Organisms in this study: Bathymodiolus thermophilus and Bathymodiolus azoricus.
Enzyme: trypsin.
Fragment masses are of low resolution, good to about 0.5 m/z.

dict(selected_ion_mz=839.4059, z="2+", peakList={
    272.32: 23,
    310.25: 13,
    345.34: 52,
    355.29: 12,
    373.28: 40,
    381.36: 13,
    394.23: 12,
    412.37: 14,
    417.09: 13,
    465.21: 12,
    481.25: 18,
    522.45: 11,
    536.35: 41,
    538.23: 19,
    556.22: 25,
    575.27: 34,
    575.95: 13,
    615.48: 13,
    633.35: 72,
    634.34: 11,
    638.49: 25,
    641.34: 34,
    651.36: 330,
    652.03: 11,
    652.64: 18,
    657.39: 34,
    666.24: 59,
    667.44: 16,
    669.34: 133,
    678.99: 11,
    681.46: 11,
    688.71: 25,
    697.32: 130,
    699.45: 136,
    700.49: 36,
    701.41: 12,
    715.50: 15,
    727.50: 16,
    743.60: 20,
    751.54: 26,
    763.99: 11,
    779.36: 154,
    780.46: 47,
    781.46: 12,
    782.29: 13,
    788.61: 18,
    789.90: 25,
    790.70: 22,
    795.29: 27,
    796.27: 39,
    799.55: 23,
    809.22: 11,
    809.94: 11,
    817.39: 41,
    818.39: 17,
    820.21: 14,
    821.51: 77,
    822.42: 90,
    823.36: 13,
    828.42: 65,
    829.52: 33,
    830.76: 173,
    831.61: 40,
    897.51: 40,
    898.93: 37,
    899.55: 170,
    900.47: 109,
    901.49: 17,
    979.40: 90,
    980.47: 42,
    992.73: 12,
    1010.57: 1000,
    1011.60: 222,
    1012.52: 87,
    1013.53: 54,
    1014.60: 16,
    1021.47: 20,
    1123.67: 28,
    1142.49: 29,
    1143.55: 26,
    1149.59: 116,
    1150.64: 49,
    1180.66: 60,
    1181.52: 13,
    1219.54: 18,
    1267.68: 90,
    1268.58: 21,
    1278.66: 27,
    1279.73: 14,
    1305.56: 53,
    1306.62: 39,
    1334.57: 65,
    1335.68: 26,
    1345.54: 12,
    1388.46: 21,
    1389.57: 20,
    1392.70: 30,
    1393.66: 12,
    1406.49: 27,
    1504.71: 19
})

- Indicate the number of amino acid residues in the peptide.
  A total of 13 residues.

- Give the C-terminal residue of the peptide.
  It is arginine (R).

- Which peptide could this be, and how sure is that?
  1. VWNEHLAEYYTPR - 99%

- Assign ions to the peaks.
  272.32 → y2
373.28 → y3
536.35 → y4
575.27 → y9 2+
666.24 → b5
667.44 → b5 M+1
697.32 → y11 2+
699.45 → y5
700.49 → y5 M+1
779.36 → b6
780.46 → b6 M+1
789.90 → y12 2+
822.42 → a7
828.42 → y6
829.52 → y6 M+1
899.55 → y7
900.47 → y7 M+1
979.40 → b8
980.47 → b8 M+1
1012.52 → y8
1013.53 → y8 M+1
1142.49 → b9
1143.55 → b9 M+1
1149.59 → y9
1150.64 → y9 M+1
1278.66 → y10
1279.73 → y10 M+1
1305.56 → b10
1306.62 → b10 M+1
1392.70 → y11
1393.66 → y11 M+1

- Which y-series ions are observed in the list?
  y2, y3, y4, y5, y6, y7, y8, y9, y10, y11 and y12.

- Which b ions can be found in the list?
  b5, b6, b8, b9 and b10.